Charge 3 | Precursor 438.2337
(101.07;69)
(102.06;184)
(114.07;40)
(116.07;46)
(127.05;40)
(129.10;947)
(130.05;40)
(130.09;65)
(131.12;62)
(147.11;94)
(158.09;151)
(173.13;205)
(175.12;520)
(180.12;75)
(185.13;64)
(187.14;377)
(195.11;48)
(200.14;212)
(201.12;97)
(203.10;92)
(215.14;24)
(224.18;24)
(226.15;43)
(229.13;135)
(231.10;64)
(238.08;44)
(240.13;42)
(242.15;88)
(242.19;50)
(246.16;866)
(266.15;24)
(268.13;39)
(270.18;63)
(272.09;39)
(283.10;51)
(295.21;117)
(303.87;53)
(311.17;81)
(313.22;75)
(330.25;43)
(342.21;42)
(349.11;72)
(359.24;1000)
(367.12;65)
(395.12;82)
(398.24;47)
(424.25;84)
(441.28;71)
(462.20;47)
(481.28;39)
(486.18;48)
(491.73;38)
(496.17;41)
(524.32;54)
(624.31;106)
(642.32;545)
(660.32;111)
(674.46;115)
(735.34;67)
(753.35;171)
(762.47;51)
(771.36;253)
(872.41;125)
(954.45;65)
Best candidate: AKLQTEN[Ammonia-loss]GELAR
Certainty: 0.70
Close rivals: none of these 0.30
Neutral mass: 1311.679 Da
Annotation: {"175.12": "y1", "246.16": "y2", "359.24": "y3", "180.12": "y3(2+)", "642.32": "y6", "771.36": "y7", "872.41": "y8", "200.14": "b2", "313.22": "b3", "441.28": "b4", "954.45": "b9", "158.09": "y1-17", "229.13": "y2-17", "342.21": "y3-17", "624.31": "y6-18", "753.35": "y7-18", "491.73": "y9-18(2+)", "295.21": "b3-18", "424.25": "b4-17", "524.32": "b5-18", "185.13": "internal LA", "203.10": "internal TE-28", "231.10": "internal TE", "242.15": "internal LQ", "242.19": "internal KL", "101.07": "immonium Q", "102.06": "immonium E"}

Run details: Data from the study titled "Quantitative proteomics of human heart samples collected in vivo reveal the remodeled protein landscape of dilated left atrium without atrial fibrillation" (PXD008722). Sample organism: Homo sapiens. Conditions of this sample: material: right atrium biopsy; clinical group: mitral valve regurgitation; fraction: 9. The proteins underwent trypsin digestion. MS2 spectra: HCD, acquired on Q Exactive.